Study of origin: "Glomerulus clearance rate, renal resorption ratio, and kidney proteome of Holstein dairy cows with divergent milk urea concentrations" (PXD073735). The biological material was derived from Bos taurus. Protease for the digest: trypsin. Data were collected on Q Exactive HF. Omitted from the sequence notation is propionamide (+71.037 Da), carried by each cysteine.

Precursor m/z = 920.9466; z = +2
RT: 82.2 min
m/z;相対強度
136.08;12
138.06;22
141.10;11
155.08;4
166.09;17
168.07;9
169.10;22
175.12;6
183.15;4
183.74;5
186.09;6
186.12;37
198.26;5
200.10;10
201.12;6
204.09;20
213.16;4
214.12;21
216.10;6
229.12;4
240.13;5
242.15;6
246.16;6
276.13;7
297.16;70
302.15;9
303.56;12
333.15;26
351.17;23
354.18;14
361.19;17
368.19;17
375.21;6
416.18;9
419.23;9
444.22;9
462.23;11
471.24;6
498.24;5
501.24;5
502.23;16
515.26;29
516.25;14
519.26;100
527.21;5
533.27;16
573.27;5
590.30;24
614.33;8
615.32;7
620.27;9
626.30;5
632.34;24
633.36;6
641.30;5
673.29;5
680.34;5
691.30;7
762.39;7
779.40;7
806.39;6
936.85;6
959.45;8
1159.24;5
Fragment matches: 141.10 -> AP-CO internal, 166.09 -> y1, 169.10 -> AP internal, 186.12 -> a2, 200.10 -> AQ internal, 214.12 -> b2, 216.10 -> QS internal, 240.13 -> APA internal, 276.13 -> FQ internal, 297.16 -> PAQ internal, 333.15 -> y3-H2O, 351.17 -> y3, 354.18 -> PAQG internal, 361.19 -> b3, 368.19 -> APAQ internal, 416.18 -> SQEA internal, 419.23 -> VFTA internal, 444.22 -> b4-H2O, 462.23 -> b4, 502.23 -> y5-NH3, 515.26 -> b5-H2O, 516.25 -> b5-NH3, 519.26 -> y5, 533.27 -> b5, 573.27 -> y6-NH3, 590.30 -> y6, 614.33 -> b6-H2O, 615.32 -> b6-NH3, 632.34 -> b6, 762.39 -> b7-NH3, 779.40 -> b7
Matches:
1. NVFTAVFQSQEAPAQGF (confidence 0.99)
Theoretical neutral mass: 1839.8792 Da | Cleavages seen: 10 of 16 | Organism: Bos taurus | Neutral mass: 1839.879 Da | Termini: one end was not made by the enzyme | Stretches of unproven order: N1-V2, Q8-E11, P13-A14, Q15-G16